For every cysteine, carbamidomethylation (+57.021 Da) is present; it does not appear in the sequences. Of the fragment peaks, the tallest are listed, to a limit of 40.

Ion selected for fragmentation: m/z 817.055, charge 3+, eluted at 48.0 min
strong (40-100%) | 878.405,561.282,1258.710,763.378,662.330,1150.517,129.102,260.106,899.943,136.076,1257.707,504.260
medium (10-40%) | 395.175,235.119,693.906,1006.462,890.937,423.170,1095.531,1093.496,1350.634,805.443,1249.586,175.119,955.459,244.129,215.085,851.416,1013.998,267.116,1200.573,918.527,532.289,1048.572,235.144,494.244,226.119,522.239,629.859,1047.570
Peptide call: AGMYVEPHTLTVGSQDTTGPMTR
Conf.: 99%
Elemental formula: C103H165N29O36S2 | Backbone bonds with an ion: 16 of 22 | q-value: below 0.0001 | From protein: Aconitate hydratase B (acnB, A0AA86AM91) | Neutral mass: 2448.143 Da | Residues whose order the peaks leave open: A1-M3, H8-L10, P20-T22
Peaks accounted for: imm Y 136.08, y1 175.12, int(VGS-H2O) 226.12, int(PH) 235.12, int(VGS) 244.13, b3 260.11, a4 395.18, b4 423.17, a5 494.24, y4 504.26, b5 522.24, y5 561.28, y6 662.33, y7 763.38, y16++ 851.42, y8 878.41, y17-H2O++ 890.94, y17++ 899.94, y18-H2O++ 955.46, y9 1006.46, y19++ 1014.00, y10 1093.50, y20++ 1095.53, y11 1150.52, b11 1200.57, y12 1249.59, y13 1350.63
Probable second peptide in the scan: MDKPLEISTIETVR (2+), giving y7 805.44, y8 918.53, y9 1047.57, y11 1257.71

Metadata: The study's record names Sulfurospirillum multivorans and Sulfurospirillum cavolei NBRC 109482. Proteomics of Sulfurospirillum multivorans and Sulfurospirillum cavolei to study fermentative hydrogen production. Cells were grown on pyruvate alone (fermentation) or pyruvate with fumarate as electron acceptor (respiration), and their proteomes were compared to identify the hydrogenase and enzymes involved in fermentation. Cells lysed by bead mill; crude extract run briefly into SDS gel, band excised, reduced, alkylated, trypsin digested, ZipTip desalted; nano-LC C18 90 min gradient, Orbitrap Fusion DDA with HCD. Sample conditions: material: cells; extract: crude extract, short SDS gel cleanup. The digesting enzyme was trypsin. The instrument was Orbitrap Fusion, and the fragmentation method was HCD.